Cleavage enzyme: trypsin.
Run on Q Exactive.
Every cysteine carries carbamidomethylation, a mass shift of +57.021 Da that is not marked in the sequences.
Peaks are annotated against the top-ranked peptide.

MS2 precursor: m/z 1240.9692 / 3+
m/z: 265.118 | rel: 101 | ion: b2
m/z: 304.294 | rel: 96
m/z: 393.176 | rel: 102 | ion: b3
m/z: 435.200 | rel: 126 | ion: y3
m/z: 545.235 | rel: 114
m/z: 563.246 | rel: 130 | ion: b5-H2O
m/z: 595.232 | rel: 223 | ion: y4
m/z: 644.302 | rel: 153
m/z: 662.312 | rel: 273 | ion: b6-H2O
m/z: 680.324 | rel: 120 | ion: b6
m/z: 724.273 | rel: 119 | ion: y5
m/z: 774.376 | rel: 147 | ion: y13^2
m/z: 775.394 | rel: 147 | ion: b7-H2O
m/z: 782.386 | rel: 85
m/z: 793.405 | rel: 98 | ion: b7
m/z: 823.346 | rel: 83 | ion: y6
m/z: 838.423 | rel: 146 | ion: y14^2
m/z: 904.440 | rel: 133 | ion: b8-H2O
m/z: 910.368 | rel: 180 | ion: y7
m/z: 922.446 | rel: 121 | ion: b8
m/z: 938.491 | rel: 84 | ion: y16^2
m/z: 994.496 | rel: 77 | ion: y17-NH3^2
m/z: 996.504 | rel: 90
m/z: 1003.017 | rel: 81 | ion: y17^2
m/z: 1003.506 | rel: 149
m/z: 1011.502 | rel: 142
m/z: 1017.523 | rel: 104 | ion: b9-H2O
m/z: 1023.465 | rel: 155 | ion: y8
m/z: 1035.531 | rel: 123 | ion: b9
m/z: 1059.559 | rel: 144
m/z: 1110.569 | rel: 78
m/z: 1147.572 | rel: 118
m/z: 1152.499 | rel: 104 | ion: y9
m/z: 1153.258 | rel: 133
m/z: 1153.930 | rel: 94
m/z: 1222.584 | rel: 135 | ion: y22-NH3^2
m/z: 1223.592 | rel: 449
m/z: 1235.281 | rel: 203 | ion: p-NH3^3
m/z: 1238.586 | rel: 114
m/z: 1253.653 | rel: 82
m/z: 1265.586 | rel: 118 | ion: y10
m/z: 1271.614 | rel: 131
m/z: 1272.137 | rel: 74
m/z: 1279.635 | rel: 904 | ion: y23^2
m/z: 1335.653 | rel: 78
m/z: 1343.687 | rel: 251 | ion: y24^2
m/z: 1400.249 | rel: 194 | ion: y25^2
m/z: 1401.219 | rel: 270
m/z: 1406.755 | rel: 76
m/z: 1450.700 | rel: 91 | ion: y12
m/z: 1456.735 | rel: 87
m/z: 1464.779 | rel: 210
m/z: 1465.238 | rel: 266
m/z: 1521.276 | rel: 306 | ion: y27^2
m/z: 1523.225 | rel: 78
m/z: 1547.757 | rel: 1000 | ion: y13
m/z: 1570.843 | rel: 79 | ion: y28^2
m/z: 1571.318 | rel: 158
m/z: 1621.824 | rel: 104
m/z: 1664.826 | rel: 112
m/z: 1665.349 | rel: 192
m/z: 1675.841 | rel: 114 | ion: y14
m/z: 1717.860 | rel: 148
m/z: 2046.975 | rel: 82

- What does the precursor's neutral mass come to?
  3719.886 Da = 3 × (m/z − 1.00728).

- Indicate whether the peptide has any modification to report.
  Negative.

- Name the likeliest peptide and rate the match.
  TYQSTVLELKPVQGGDESIKPGKLELSVECCQK (very high)